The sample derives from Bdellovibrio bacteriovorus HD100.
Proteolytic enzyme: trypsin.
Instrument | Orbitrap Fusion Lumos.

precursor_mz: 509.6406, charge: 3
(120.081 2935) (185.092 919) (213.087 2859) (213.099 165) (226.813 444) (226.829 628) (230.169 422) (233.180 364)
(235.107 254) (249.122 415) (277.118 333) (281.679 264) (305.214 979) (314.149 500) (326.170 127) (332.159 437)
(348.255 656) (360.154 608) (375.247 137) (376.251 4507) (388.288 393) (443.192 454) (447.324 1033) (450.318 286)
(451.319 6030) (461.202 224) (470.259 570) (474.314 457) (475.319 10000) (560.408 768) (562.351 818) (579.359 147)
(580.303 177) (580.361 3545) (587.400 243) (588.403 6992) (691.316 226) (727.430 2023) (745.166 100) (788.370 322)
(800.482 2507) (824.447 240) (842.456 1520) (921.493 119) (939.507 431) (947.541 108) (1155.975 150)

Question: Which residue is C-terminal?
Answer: Lysine, K.

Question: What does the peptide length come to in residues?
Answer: Peptide length = 8 residues.

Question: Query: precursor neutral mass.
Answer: M = (m/z − 1.00728) × 3 = 1525.900 Da.

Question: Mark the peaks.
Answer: 475.319 = b2; 588.403 = b3; 451.319 = y1; 376.251 = b1; 580.361 = y2; 120.081 = imm F; 213.087 = internal-PD; 800.482 = b5; 727.430 = y3; 842.456 = y4; 447.324 = a2; 305.214 = cleaved tag; 185.092 = internal-PD-CO; 562.351 = y2-H2O; 560.408 = a3; 348.255 = a1; 360.154 = internal-PDF; 470.259 = y5^2; 939.507 = y5; 249.122 = internal-FE-CO; 277.118 = internal-FE; 281.679 = y2-H2O^2; 824.447 = y4-H2O; 326.170 = internal-LPD; 921.493 = y5-H2O

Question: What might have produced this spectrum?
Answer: {"(+304.21)-AVLPDFEK(+304.21)": "very high, 99%"}

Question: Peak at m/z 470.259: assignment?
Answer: Peak m/z 470.259 -> y5^2: the last 5 residues (PDFEK), charge 2+.